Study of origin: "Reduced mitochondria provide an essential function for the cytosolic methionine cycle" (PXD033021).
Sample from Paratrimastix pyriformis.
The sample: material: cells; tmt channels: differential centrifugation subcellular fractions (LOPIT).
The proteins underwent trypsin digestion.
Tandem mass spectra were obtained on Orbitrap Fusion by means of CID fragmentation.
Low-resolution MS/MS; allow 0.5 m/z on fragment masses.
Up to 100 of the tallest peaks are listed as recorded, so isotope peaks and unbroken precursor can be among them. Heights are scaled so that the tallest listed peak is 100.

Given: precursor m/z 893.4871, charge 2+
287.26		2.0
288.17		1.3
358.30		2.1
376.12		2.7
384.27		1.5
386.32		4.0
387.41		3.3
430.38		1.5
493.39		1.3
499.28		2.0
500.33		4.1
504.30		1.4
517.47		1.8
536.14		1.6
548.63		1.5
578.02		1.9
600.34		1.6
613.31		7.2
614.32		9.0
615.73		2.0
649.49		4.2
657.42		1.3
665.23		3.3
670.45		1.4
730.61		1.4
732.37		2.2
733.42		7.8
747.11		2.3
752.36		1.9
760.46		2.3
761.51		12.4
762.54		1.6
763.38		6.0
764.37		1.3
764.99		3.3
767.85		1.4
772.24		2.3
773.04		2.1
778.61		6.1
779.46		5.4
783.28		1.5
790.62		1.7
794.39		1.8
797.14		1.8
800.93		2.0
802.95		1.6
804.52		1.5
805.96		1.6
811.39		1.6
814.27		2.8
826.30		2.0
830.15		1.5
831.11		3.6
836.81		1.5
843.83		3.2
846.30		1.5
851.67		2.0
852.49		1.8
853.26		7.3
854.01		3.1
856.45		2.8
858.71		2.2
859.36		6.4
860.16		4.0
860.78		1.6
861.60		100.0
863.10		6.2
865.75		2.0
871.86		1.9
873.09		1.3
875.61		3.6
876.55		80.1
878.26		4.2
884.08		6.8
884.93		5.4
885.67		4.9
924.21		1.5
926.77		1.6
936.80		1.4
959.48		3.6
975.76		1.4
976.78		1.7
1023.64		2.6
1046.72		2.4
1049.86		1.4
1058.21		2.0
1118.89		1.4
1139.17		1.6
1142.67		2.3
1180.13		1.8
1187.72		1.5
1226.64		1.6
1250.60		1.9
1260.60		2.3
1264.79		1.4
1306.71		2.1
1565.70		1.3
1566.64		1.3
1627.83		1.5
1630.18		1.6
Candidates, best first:
1) [TMT6plex]-AM[Oxidation]YEALVNIC[Carbamidomethyl]K[TMT6plex] [90%]
Mods: a TMT 6/10/11-plex tag on the N-terminus, oxidation on M2, carbamidomethylation on C10 and a TMT 6/10/11-plex tag on K11
Chemical formula: C73[13C]8H134N16[15N]2O22S2
Share of listed intensity explained: 5%
Bonds covered: 4 of 10
Species: Paratrimastix pyriformis
Order taken from the database: A1-E4, A5-V7, I9-C10
What each peak is: y1-18 at 358.30 | y1 at 376.12 | y3 at 649.49 | y4 at 763.38 | y4 13C at 764.37 | b7 at 1023.64 | y7 at 1046.72